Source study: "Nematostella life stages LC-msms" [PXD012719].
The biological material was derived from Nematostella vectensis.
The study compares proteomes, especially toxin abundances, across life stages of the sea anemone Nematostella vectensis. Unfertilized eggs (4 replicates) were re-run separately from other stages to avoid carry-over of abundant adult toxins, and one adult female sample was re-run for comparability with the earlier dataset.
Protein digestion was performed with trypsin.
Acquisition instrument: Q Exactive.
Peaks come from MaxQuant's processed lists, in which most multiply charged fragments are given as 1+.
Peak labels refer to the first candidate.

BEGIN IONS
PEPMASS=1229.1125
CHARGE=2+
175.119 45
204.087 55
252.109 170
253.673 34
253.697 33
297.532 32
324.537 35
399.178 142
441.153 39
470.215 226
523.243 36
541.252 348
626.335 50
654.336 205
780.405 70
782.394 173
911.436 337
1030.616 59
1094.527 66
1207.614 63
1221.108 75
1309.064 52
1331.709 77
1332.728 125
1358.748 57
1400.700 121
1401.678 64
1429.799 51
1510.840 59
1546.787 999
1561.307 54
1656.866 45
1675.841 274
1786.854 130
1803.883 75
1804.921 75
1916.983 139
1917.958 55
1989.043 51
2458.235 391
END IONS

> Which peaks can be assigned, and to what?
y1+ = 175.119 | b3+ = 252.109 | b4+ = 399.178 | b5+ = 470.215 | b6-H2O+ = 523.243 | b6+ = 541.252 | b7+ = 654.336 | y6+ = 780.405 | b8+ = 782.394 | b9+ = 911.436 | y9+ = 1094.527 | y10+ = 1207.614 | y13+ = 1546.787 | y14+ = 1675.841 | y15-NH3+ = 1786.854 | y15+ = 1803.883 | y16+ = 1916.983

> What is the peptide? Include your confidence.
GGHFAALQEPELLAQDVMEFVR - 0.99

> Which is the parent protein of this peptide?
microsomal epoxide hydrolase (NEMVEDRAFT_v1g141685, A7T1E2), residues 384 to 405.

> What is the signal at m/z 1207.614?
For m/z 1207.614, the assignment is y10+: the last 10 residues (LAQDVMEFVR), charge 1+.